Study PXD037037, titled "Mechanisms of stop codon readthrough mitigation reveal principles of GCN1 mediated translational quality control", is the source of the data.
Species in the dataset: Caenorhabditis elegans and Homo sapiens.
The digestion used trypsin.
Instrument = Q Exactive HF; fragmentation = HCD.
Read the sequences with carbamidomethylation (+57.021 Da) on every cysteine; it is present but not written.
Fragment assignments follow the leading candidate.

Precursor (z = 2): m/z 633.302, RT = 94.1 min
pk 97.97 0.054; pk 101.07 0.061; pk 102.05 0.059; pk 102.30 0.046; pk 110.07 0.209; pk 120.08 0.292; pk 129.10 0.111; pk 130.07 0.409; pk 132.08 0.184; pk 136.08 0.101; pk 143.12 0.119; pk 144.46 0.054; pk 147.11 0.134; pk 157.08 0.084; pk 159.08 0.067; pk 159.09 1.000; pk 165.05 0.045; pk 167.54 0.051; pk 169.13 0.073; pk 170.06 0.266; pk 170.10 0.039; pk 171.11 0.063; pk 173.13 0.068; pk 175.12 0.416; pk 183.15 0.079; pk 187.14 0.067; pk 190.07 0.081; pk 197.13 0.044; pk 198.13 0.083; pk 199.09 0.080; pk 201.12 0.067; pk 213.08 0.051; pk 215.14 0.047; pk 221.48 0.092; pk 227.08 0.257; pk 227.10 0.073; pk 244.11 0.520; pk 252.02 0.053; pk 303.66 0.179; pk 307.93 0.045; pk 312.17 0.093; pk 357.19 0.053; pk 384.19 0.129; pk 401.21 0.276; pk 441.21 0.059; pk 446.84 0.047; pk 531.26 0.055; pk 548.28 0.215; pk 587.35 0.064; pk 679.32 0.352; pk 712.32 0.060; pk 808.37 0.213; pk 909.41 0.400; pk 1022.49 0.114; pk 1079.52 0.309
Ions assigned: 102.05 imm. E | 120.08 imm. F | 143.12 int GL-28 | 159.09 imm. W | 171.11 int GL | 175.12 y1 | 187.14 int LT-28 | 197.13 int LT-18 | 215.14 int LT | 227.10 int PE | 244.11 b2 | 357.19 b3 | 384.19 y3-17 | 401.21 y3 | 531.26 y4-17 | 548.28 y4 | 679.32 y5 | 808.37 y6 | 909.41 y7 | 1022.49 y8 | 1079.52 y9
Call: WGLTEMFPER
Confidence: very strong, 99%
Modifications: none; Molecular formula: C58H84N14O16S; Share of listed intensity explained: 58%; Backbone bonds with an ion: 8 of 9; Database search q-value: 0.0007; From protein: Mitochondrial import receptor subunit TOM22 homolog (TOMM22, Q9NS69); Protein positions: 49-58; Precursor neutral mass: 1264.589 Da; Specificity: one end was not made by the enzyme